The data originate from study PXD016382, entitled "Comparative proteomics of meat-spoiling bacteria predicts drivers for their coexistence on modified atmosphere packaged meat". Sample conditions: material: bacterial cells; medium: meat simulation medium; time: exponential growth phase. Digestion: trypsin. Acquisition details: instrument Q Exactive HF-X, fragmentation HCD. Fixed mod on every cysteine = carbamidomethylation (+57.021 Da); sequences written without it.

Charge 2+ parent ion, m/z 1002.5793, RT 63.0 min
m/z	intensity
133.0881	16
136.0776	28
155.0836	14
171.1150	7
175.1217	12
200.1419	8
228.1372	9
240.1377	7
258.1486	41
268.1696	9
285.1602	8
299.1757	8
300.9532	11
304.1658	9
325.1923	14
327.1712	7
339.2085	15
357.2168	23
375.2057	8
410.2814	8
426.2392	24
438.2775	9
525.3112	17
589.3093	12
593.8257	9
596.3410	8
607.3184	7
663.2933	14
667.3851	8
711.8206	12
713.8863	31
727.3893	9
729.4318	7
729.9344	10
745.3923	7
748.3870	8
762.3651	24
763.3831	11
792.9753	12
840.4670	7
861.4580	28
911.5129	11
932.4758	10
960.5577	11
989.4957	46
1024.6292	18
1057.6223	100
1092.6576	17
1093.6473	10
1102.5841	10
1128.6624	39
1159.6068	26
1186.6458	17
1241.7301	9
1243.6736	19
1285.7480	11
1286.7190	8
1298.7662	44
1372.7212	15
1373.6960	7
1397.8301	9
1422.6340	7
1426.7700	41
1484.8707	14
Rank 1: SAVVYSVGLAPGLTNLMLAK
Posterior probability: 90%
Next best: none
Mods: none; Share of listed intensity explained: 37%; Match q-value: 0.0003; Observed mass: 2003.144 Da; Residues whose order the peaks leave open: S1-V3, G12-K20
Annotation: Imm-Y 136.08; y2-H2O 200.14; b3-H2O 240.14; b3 258.15; int PGL 268.17; b4-H2O 339.21; b4 357.22; b6-H2O 589.31; b6 607.32; b8-H2O 745.39; y9 960.56; y10 1057.62; y11 1128.66; y12 1241.73; y13 1298.77; y14 1397.83; y15 1484.87